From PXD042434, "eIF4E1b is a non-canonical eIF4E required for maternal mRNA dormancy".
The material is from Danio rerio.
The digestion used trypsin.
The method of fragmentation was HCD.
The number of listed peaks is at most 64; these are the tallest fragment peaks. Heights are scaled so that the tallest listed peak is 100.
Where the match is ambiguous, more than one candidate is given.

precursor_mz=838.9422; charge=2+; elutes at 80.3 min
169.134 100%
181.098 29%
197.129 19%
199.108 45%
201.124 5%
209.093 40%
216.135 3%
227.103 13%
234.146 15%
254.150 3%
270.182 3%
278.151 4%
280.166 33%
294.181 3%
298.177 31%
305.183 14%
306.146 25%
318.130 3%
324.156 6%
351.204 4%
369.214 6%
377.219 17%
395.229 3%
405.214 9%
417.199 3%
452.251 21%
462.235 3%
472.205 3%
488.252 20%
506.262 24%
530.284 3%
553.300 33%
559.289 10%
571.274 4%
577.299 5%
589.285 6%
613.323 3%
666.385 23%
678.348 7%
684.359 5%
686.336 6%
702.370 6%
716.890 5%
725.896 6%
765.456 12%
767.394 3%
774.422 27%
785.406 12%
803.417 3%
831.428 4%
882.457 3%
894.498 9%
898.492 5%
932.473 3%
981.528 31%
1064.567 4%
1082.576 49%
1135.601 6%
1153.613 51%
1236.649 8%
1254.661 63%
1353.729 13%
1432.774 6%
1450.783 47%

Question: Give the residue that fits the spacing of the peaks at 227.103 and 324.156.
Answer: The gap equals 97.053 and corresponds to proline (P), which has a residue mass of 97.053.

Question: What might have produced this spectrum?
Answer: EPPVTATSEVITFASK
Confidence in the match: very strong, 99%

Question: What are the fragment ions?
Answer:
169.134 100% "PV-CO internal"
181.098 29% "unknown"
197.129 19% "PV internal"
199.108 45% "a2"
201.124 5% "VT internal"
209.093 40% "b2-H2O"
216.135 3% "y2-H2O"
227.103 13% "b2"
234.146 15% "y2"
254.150 3% "unknown"
270.182 3% "unknown"
278.151 4% "unknown"
280.166 33% "PVT-H2O internal"
294.181 3% "PPV internal"
298.177 31% "PVT internal"
305.183 14% "y3"
306.146 25% "b3-H2O"
318.130 3% "TSE internal"
324.156 6% "b3"
351.204 4% "unknown"
369.214 6% "PVTA internal"
377.219 17% "unknown"
395.229 3% "PPVT internal"
405.214 9% "b4-H2O"
417.199 3% "TSEV internal"
452.251 21% "y4"
462.235 3% "unknown"
472.205 3% "unknown"
488.252 20% "unknown"
506.262 24% "b5-H2O"
530.284 3% "unknown"
553.300 33% "y5"
559.289 10% "unknown"
571.274 4% "unknown"
577.299 5% "unknown"
589.285 6% "unknown"
613.323 3% "unknown"
666.385 23% "y6"
678.348 7% "b7-H2O"
684.359 5% "unknown"
686.336 6% "unknown"
702.370 6% "unknown"
716.890 5% "y14-H2O++"
725.896 6% "y14++"
765.456 12% "y7"
767.394 3% "unknown"
774.422 27% "y15++"
785.406 12% "unknown"
803.417 3% "unknown"
831.428 4% "unknown"
882.457 3% "unknown"
894.498 9% "y8"
898.492 5% "unknown"
932.473 3% "unknown"
981.528 31% "y9"
1064.567 4% "y10-H2O"
1082.576 49% "y10"
1135.601 6% "y11-H2O"
1153.613 51% "y11"
1236.649 8% "y12-H2O"
1254.661 63% "y12"
1353.729 13% "y13"
1432.774 6% "y14-H2O"
1450.783 47% "y14"

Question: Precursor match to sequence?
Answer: Calculated m/z 838.9407 implies an error of +1.8 ppm.

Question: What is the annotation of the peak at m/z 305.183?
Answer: It is y3 at m/z 305.183: the last 3 residues (ASK), charge 1+.